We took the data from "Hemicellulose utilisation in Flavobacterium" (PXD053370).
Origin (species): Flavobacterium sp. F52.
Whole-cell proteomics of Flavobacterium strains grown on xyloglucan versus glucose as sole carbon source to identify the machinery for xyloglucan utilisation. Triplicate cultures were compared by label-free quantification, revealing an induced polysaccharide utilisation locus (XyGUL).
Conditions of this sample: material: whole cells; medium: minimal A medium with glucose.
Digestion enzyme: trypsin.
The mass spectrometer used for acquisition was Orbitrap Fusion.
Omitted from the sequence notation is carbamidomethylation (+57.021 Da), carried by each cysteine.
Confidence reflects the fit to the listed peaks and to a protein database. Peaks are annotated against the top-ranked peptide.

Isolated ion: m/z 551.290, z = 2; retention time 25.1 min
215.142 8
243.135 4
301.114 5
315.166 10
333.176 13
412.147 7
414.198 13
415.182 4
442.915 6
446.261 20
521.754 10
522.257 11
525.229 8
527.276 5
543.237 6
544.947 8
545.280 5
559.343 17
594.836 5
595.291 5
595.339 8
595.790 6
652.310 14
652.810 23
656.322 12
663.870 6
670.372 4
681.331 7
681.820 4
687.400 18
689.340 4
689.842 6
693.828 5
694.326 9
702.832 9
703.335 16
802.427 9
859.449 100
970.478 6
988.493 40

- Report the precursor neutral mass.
  1100.565 Da, i.e. (m/z − 1.00728) × 2.

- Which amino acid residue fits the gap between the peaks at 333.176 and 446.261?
  The spacing comes out at 113.085. That corresponds to leucine or isoleucine (L/I), residue mass 113.084.

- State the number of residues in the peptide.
  10 residues.

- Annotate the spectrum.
  859.449 is y8; 988.493 is y9; 446.261 is y4; 687.400 is y6; 559.343 is y5; 333.176 is y3; 414.198 is int GDQL; 656.322 is b6; 315.166 is y3-H2O; 802.427 is y7; 215.142 is a2; 525.229 is b5-H2O; 970.478 is y9-H2O; 543.237 is b5; 301.114 is int GDQ; 243.135 is b2; 670.372 is y6-NH3; 415.182 is b4

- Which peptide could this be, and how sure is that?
  LEGDQLLEGK
Match confidence: 99%